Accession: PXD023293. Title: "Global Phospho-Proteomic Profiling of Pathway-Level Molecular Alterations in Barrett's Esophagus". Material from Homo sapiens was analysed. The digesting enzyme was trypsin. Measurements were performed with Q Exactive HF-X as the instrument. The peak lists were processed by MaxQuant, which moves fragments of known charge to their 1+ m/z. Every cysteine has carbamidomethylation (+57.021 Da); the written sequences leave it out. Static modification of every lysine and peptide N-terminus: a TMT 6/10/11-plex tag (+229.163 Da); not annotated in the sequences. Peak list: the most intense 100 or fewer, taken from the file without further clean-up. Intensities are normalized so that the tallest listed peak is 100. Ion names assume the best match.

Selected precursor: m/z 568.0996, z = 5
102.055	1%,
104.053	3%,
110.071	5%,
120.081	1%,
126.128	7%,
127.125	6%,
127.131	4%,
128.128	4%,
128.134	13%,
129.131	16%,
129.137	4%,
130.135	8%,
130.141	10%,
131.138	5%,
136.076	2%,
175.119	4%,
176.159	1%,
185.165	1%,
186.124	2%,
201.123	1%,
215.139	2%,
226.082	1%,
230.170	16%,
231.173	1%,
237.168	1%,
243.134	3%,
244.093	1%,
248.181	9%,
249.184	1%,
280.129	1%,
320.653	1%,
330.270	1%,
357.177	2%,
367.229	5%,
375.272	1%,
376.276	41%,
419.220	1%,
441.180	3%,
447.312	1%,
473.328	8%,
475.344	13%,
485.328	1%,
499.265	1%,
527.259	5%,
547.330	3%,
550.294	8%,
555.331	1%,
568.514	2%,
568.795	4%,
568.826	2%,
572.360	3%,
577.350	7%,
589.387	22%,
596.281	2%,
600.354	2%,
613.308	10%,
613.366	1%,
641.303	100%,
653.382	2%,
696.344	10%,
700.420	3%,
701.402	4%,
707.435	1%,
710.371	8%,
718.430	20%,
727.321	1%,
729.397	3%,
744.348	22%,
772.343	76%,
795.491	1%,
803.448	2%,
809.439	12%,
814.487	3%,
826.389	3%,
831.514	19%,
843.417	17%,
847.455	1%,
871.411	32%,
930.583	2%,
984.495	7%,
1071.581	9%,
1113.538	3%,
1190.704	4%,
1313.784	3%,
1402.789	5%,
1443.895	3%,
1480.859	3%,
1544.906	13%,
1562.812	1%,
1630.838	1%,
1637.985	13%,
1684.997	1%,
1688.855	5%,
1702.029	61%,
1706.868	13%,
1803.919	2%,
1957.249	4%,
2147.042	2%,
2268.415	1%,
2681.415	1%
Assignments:
mz,ion
376.28,y1 +K
577.35,y3 +SN
367.23,b1 +H
1190.70,b6
1402.79,b8 +PD
1562.81,b9 +C
1706.87,b11 +SG
1803.92,b12 +P
2147.04,b15 +PMD
1688.86,b11-H2O
104.05,immonium M
110.07,immonium H
230.17,tag ion
126.13,reporter ion
127.13,reporter ion
127.13,reporter ion
128.13,reporter ion
128.13,reporter ion
129.13,reporter ion
129.14,reporter ion
130.14,reporter ion
130.14,reporter ion
131.14,reporter ion
231.17,tag ion 13C
Peptide: HTHIDKPDCSGPPMDISNK
Certainty: 0.99
Lower-ranked matches: n/a
Mods: only the fixed ones; Elemental formula: C113[13C]12H201N30[15N]3O37S2; Calculated monoisotopic mass: 2835.4616 Da; Matched intensity: 24%; Bond coverage: 9 of 18; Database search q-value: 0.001; From protein: Transmembrane 9 superfamily member 2 (TM9SF2, Q99805); Organism: Homo sapiens; Order not shown by the fragments: T2-K6, P7-D8, S10-G11, P13-D15, S17-N18